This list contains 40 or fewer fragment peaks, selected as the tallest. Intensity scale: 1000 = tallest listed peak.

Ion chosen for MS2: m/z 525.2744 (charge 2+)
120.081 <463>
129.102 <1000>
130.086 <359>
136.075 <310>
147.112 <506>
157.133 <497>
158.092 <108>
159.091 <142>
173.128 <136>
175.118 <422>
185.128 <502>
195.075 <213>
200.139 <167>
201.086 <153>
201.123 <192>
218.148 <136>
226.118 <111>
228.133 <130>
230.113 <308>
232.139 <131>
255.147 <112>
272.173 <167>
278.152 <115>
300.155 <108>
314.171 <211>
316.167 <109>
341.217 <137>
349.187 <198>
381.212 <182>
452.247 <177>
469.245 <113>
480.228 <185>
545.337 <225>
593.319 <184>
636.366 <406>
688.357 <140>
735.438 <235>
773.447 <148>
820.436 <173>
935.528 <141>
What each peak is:
- y1-H2O, 129.102
- y1-NH3, 130.086
- y1, 147.112
- b2, 230.113
- y2, 278.152
- internal IMA, 316.167
- internal NII, 341.217
- y3, 349.187
- y4, 480.228
- y5, 593.319
- y7, 820.436
First choice: TQNIIMAMK
Estimated probability: 99%
Formula: C44H80N12O13S2
Monoisotopic mass: 1048.5409 Da
Mass error: -6.4 ppm
Intensity explained: 35%
Backbone bonds with an ion: 6 of 8
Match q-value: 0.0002
Source protein: Protein unc-13 homolog B (Unc13b, Q9Z1N9)
Observed mass: 1048.534 Da
Order not fixed by the main ion series: T1-Q2, N3-I4

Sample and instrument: Organism of origin: Mus musculus. The sample: material: male germ cells; fraction: fraction 4. The proteins underwent trypsin digestion. Note that the data were acquired on Q Exactive HF with HCD fragmentation.